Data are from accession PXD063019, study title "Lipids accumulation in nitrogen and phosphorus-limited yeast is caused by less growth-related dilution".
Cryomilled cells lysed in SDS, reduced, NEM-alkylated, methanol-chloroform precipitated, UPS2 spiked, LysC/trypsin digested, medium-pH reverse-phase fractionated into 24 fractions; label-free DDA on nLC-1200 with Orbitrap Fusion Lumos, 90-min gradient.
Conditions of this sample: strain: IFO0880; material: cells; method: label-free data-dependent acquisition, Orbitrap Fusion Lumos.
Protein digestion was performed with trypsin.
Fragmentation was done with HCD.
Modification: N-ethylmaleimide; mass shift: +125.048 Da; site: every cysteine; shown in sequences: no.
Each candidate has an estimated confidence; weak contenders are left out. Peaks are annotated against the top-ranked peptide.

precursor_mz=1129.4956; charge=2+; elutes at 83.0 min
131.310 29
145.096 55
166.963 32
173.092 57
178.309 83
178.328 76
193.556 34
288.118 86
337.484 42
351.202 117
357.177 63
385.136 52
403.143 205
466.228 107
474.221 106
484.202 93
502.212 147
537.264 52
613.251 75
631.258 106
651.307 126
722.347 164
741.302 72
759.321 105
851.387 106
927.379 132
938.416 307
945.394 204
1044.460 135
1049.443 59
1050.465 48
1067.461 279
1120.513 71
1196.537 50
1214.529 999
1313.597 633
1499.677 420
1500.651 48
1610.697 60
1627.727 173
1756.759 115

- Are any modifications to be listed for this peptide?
  None to report.

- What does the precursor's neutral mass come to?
  By the relation M = (m/z − 1.00728) × 2, M is 2256.977 Da.

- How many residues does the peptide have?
  It contains 20 residues.

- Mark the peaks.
  y11 (1214.529); y12 (1313.597); y13 (1499.677); y9 (938.416); y10 (1067.461); b4 (403.143); b8 (945.394); y14 (1627.727); y7 (722.347); b5 (502.212); b9 (1044.460); b8-H2O (927.379); y6 (651.307); y3 (351.202); y15 (1756.759); y4 (466.228); y8 (851.387); a5 (474.221); b6 (631.258); b7 (759.321); b5-H2O (484.202); b3 (288.118); b6-H2O (613.251); b7-H2O (741.302); internal-VEQ (357.177); y14-NH3 (1610.697); y10-H2O (1049.443); b2 (173.092); a2 (145.096); b4-H2O (385.136); y5 (537.264)

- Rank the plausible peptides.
  TADDVEQWVFESEANADGFK - 0.99

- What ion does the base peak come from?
  Peak at m/z 1214.529, assigned y11: the last 11 residues (FESEANADGFK), charge 1+.

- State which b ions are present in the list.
  b2, b3, b4, b5, b6, b7, b8 and b9.

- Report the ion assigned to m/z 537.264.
  Ion: y5. m/z: 537.264. Corresponds to the last 5 residues (ADGFK), charge 1+.